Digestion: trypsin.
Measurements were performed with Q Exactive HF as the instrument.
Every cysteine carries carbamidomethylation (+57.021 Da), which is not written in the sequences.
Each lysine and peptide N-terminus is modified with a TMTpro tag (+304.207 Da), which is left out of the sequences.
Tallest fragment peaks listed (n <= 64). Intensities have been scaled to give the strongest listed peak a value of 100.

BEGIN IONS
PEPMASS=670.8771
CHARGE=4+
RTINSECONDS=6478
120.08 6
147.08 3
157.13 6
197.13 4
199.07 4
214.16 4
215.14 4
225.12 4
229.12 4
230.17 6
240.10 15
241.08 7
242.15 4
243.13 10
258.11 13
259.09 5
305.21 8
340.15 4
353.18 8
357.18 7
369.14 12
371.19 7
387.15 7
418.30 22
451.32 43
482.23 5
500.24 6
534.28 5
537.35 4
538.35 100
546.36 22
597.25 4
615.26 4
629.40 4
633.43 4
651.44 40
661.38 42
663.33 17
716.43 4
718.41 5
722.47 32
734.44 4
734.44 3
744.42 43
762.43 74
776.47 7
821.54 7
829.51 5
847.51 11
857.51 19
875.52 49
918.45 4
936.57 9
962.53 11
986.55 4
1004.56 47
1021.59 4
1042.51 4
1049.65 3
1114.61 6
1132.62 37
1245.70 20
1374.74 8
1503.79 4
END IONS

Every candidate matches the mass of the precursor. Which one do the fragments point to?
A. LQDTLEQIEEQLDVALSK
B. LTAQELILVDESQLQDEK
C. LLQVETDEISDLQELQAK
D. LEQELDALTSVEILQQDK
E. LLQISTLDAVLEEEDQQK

Candidate A.

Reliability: 99%
Peak annotations: 451.32 (y(1)); 538.35 (y(2)); 651.44 (y(3)); 722.47 (y(4)); 821.54 (y(5)); 936.57 (y(6)); 1049.65 (y(7)); 718.41 (y(10)^2); 418.30 (b(1)); 546.36 (b(2)); 661.38 (b(3)); 762.43 (b(4)); 875.52 (b(5)); 1004.56 (b(6)); 1132.62 (b(7)); 1245.70 (b(8)); 1374.74 (b(9)); 1503.79 (b(10)); 633.43 (y(3)-H2O); 744.42 (b(4)-H2O); 857.51 (b(5)-H2O); 986.55 (b(6)-H2O); 1114.61 (b(7)-H2O); 734.44 (a(4)); 197.13 (int(TL-H2O)); 214.16 (int(QI-CO)); 215.14 (int(TL)); 225.12 (int(LE-H2O)); 229.12 (int(LD)); 240.10 (int(EQ-H2O)); 241.08 (int(EE-H2O)); 242.15 (int(QI)); 243.13 (int(LE)); 258.11 (int(EQ)); 259.09 (int(EE)); 353.18 (int(LEQ-H2O)); 357.18 (int(QLD)); 369.14 (int(EEQ-H2O)); 371.19 (int(LEQ)); 387.15 (int(EEQ)); 500.24 (int(EQIE)); 305.21 (cleaved tag)
Probable co-eluting peptide: NDEVSSLDAFLDLIR, charge 3, m/z 671.03; its peaks: 534.28 (b(2)); 629.40 (y(5)); 663.33 (b(3)); 776.47 (y(6)); 847.51 (y(7)); 962.53 (y(8))